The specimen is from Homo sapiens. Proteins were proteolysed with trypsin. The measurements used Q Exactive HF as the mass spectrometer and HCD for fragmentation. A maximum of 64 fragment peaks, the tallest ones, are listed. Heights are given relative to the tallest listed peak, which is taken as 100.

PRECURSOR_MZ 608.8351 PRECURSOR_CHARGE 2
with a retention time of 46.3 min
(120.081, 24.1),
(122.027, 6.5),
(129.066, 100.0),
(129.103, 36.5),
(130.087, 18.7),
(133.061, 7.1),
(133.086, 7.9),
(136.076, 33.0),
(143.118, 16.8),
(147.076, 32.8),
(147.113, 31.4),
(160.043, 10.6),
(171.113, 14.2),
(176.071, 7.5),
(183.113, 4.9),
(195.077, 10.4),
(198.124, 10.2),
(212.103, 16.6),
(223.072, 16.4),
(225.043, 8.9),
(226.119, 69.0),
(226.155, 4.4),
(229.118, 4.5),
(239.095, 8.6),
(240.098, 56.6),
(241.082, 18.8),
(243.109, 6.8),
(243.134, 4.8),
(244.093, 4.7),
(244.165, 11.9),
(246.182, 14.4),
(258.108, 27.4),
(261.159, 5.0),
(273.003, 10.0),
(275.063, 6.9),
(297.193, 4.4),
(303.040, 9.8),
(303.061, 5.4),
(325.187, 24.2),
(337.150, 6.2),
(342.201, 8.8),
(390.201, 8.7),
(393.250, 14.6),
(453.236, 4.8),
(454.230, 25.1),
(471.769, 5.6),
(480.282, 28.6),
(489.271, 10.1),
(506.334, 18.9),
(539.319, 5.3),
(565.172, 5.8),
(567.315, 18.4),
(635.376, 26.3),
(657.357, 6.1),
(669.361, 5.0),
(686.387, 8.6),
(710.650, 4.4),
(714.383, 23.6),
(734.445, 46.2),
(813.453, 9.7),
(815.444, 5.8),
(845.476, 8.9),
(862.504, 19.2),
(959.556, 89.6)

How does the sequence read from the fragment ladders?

Converting the precursor at m/z 608.8351 (2+) to neutral mass gives 1215.656 Da.

y series (read from the C-terminus; start 19.018, water plus a proton):
y1 147.113: +128.095 = K
y2 246.182: +99.069 = V
y3 393.250: +147.068 = F
y4 506.334: +113.084 = L/I
y5 635.376: +129.042 = E
y6 734.445: +99.069 = V
y7 862.504: +128.059 = Q
y8 959.556: +97.052 = P
Remainder from the last y ion to MH+: 257.11 = a gap that fits A + W, or E + Q (order open)

Reading, N- to C-terminus: {257.11}PQVELFVK (unresolved stretches are given as masses). Read L as L or I.

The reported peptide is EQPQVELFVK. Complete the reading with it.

257.11 = EQ (calculated 257.101)
Whole peptide: calculated 1215.650 Da, measured 1215.656.

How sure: 0.99
Peak identities:
147.113,y1+
246.182,y2+
393.250,y3+
506.334,y4+
635.376,y5+
734.445,y6+
862.504,y7+
959.556,y8+
480.282,y8++
258.108,b2+
129.103,y1-H2O+
130.087,y1-NH3+
845.476,y7-NH3+
471.769,y8-NH3++
240.098,b2-H2O+
241.082,b2-NH3+
337.150,b3-H2O+
198.124,internal-QP-CO
226.119,internal-QP
229.118,internal-VE
243.134,internal-EL
261.159,internal-LF
325.187,internal-PQV
342.201,internal-VEL
390.201,internal-ELF
454.230,internal-PQVE
489.271,internal-VELF
567.315,internal-PQVEL
714.383,internal-PQVELF
120.081,F immonium